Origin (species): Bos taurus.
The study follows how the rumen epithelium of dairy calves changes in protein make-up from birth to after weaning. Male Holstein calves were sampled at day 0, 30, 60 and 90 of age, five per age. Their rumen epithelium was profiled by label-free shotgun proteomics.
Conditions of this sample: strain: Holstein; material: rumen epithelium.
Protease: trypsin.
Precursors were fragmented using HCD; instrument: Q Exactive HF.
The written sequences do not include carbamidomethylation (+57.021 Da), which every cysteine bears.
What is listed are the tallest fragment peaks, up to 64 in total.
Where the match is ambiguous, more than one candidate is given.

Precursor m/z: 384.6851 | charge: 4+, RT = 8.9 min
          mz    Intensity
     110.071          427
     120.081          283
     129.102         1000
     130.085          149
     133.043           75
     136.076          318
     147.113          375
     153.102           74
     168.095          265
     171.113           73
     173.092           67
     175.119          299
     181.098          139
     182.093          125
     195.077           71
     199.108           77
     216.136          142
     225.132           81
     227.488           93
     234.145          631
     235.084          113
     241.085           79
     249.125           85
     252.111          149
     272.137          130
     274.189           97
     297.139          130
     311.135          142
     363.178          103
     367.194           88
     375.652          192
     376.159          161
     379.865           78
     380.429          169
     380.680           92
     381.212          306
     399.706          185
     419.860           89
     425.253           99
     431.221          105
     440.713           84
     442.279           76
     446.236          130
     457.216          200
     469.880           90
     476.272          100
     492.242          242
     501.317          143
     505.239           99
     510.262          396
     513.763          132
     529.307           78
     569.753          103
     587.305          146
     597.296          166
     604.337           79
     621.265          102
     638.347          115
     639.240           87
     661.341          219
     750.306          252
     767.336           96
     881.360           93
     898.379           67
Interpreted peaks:
y1 +K: 147.113
y2 +S: 234.145
y3 +F: 381.212
y4 +E: 510.262
y5 +K: 638.347
y11+++: 469.880
b6: 767.336
b7 +M: 898.379
y1-H2O: 129.102
y1-NH3: 130.085
y2-H2O: 216.136
y4-H2O: 492.242
y7-H2O++: 440.713
y8-H2O++: 505.239
b2-H2O: 225.132
b3-NH3: 363.178
b3-NH3++: 182.093
b5-NH3: 621.265
b5-NH3++: 311.135
b6-NH3: 750.306
b6-NH3++: 375.652
b7-NH3: 881.360
b9-NH3++: 569.753
prec-NH3++++: 380.429
int. NH: 252.111
imm. H: 110.071
imm. F: 120.081
prec-NH3++++ isotope: 380.680
Peptide matches:
  KNHEEEMKEFSK (prob. 99%)
Elemental formula: C65H102N18O23S
Theoretical neutral mass: 1534.7086 Da
Share of listed intensity explained: 57%
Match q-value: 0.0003
Stretches of unproven order: N2-E6